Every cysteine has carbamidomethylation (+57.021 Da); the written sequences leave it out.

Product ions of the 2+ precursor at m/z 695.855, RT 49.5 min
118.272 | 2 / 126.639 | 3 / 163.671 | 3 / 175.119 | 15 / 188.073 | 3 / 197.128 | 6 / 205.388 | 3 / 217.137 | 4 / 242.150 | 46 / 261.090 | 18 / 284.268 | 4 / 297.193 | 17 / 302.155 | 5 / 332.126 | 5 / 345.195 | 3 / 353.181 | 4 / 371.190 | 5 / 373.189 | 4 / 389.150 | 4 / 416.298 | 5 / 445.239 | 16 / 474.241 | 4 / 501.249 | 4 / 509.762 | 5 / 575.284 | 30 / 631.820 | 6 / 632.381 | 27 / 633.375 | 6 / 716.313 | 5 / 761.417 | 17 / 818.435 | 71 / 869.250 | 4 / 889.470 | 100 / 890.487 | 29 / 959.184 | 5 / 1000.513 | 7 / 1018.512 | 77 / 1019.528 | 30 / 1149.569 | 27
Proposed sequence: AGLMEAGESELKR
Chance of being right: 0.99
Close rivals: none in contention
Theoretical neutral mass: 1389.6922 Da
Backbone bonds with an ion: 9 of 12
Protein: T-cell surface glycoprotein CD1e, membrane-associated (CD1E, P15812)
Residues: 195-207
Order not fixed by the main ion series: A1-G2, S9-E10, L11-K12
Interpreted peaks:
y1+: 175.119
y3+: 416.298
y5+: 632.381
y6+: 761.417
y7+: 818.435
y8+: 889.470
y8++: 445.239
y9+: 1018.512
y9++: 509.762
y10+: 1149.569
y10++: 575.284
y11++: 631.820
b3+: 242.150
b4+: 373.189
y9-H2O+: 1000.513
y9-NH3++: 501.249
a4+: 345.195
internal ME: 261.090
internal GLM: 302.155
internal MEA: 332.126
internal MEAG: 389.150

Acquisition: Source species: Homo sapiens. Fragmentation used: HCD.